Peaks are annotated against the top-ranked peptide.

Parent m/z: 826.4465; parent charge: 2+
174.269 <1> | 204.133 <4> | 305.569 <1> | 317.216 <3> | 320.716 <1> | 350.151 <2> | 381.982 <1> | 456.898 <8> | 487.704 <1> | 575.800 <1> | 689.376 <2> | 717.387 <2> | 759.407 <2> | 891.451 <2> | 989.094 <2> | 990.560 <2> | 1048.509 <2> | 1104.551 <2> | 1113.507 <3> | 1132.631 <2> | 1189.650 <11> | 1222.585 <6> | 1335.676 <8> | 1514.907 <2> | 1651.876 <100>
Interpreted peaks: 204.133 -> y(2); 317.216 -> y(3); 350.151 -> b(3); 717.387 -> y(15)++; 990.560 -> y(10); 1132.631 -> y(12); 1189.650 -> y(13); 1222.585 -> b(13); 1335.676 -> b(14); 1651.876 -> prec
Ranked matches:
- FAMLGAAGAIAPEILGK, carrying a sodium ion in place of a proton (+21.982 Da) at an undetermined site - fairly high, 90%

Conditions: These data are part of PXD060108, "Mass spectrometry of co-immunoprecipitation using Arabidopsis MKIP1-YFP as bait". The sample under study is from Arabidopsis thaliana. Recorded for this sample: strain: Col-0; extract: anti-YFP co-immunoprecipitate. The protease here was trypsin. Mass spectrometer: Q Exactive. The peak lists were processed by MaxQuant, which moves fragments of known charge to their 1+ m/z.